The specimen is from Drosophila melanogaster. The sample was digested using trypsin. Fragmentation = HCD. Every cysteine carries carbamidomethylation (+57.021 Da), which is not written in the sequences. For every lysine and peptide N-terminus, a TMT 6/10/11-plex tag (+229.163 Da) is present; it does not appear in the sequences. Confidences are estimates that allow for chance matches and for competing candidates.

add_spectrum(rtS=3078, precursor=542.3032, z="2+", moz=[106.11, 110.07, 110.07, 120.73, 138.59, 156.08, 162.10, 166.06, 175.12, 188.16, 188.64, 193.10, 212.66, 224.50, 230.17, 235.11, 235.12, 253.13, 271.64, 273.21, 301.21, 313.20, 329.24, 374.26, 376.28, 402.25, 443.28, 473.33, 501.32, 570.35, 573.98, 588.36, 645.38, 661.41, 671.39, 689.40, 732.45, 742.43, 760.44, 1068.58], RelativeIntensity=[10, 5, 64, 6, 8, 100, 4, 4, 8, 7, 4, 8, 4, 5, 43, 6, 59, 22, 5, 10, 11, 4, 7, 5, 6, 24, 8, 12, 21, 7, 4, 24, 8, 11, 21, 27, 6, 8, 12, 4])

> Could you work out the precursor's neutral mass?
Applying (m/z − 1.00728) × 2 yields 1082.592 Da.

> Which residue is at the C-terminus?
Histidine (H).

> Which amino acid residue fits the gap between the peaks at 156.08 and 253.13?
Delta = 97.05; match: proline (P) (residue mass 97.05).

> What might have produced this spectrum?
ATVSTAAPH
Assignment confidence: near certain, 99%

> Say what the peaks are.
156.08: y1
110.07: immonium H
235.12: y2-18
230.17: intact tag
689.40: b5
588.36: b4
402.25: b2
253.13: y2
671.39: b5-18
501.32: b3
473.33: a3
760.44: b6
661.41: a5
301.21: b1
273.21: a1
742.43: b6-18
570.35: b4-18
732.45: a6
374.26: a2

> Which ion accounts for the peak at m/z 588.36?
m/z 588.36, ion b4, the first 4 residues (ATVS), charge 1+.